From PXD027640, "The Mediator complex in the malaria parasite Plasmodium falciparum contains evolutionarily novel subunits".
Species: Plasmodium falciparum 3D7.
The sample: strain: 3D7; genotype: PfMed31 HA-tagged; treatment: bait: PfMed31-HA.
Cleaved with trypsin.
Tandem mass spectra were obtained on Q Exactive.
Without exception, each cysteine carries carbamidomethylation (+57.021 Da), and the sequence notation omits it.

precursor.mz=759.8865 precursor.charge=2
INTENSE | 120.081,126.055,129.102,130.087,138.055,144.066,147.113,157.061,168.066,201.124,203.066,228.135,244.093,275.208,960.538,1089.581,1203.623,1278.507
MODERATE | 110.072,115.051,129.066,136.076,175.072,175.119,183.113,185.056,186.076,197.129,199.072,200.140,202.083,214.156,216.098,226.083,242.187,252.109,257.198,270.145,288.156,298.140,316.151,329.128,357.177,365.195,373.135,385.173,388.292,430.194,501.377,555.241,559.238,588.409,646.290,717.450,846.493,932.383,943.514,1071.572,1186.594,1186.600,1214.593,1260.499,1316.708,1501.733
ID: SDINENEESLIKK
Probability: 0.99
Other contenders: none close
Modifications: none | Theoretical neutral mass: 1517.7573 Da | Backbone bonds with an ion: 11 of 12 | Neutral mass: 1517.758 Da
Peak labels:
129.102 y1-H2O
130.087 y1-NH3
147.113 y1
175.072 a2
185.056 b2-H2O
203.066 b2
257.198 y2-H2O
275.208 y2
288.156 a3
298.140 b3-H2O
316.151 b3
357.177 int INE
373.135 int ENE
388.292 y3
430.194 b4
501.377 y4
559.238 b5
588.409 y5
717.450 y6
846.493 y7
943.514 y8-NH3
960.538 y8
1071.572 y9-H2O
1089.581 y9
1186.594 y10-NH3
1203.623 y10
1316.708 y11